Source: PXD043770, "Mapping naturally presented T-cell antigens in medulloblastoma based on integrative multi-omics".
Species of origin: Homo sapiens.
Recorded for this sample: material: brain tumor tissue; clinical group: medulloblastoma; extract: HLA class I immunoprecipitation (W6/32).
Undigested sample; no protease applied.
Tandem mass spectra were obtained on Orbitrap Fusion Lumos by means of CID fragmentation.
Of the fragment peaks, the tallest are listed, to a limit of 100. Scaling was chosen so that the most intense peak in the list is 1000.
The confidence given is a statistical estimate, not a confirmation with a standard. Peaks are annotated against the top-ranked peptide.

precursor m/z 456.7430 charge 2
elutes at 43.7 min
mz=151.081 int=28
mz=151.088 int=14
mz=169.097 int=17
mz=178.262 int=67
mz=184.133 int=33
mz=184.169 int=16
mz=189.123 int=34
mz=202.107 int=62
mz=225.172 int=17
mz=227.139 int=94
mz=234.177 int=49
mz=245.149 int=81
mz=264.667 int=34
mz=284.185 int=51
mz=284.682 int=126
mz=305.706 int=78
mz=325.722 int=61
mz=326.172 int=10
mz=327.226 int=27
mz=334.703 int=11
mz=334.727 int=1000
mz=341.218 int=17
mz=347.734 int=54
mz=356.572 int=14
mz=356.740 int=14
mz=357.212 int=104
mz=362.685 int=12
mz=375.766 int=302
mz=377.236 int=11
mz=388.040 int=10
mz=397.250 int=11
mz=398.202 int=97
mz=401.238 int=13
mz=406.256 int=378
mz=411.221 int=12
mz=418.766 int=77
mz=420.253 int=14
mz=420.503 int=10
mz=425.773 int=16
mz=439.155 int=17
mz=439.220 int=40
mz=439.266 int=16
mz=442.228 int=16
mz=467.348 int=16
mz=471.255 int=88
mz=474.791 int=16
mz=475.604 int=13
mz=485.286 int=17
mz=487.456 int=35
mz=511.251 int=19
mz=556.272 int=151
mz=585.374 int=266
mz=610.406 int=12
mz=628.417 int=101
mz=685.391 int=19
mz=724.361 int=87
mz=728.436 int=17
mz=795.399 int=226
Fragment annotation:
m/z 189.123: y2 +AV
m/z 357.212: y4 +PA
m/z 471.255: y5 +N
m/z 442.228: b4
m/z 556.272: b5 +N
m/z 724.361: b7 +PA
m/z 795.399: b8 +A
Suggested sequence: AQLENPAAV
Chance of being right: 0.99
Not ruled out: none in contention
PTMs: none | Error: +0.2 ppm | Matched intensity: 17% | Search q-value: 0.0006 | Source protein: Guanylate-binding protein 4 (GBP4, Q96PP9) | Observed mass: 911.471 Da